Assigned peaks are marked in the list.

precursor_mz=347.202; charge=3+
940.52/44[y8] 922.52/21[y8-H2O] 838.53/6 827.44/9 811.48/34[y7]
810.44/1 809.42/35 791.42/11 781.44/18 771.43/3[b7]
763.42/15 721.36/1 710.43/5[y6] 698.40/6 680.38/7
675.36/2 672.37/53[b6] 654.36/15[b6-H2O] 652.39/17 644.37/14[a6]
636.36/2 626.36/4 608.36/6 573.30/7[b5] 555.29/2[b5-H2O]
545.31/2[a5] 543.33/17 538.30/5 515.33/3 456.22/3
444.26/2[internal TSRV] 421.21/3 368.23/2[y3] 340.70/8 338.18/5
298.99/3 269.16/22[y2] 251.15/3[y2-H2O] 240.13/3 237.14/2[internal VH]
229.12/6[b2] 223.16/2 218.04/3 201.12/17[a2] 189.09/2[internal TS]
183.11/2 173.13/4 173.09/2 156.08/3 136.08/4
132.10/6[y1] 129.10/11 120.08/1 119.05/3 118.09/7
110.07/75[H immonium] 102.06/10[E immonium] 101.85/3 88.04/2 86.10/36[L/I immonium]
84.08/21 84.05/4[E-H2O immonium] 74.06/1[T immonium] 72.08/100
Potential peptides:
1. VETSRVVHI [0.98]
Modified residues: none
Elemental formula: C45H78N14O14
Calculated monoisotopic mass: 1038.5822 Da
Backbone bonds with an ion: 7 of 8
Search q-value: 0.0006
Organism: Homo sapiens
Precursor neutral mass: 1038.584 Da
Residues the ladder does not order: S4-R5

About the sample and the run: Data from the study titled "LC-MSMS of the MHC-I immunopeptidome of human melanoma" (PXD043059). The sample derives from Homo sapiens. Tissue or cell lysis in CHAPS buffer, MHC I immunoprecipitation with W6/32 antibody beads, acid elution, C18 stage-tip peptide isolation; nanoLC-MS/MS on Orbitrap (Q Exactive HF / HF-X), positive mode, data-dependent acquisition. Recorded for this sample: extract: MHC class I immunoprecipitated peptides. Take into account that no protease digestion was applied to these peptides.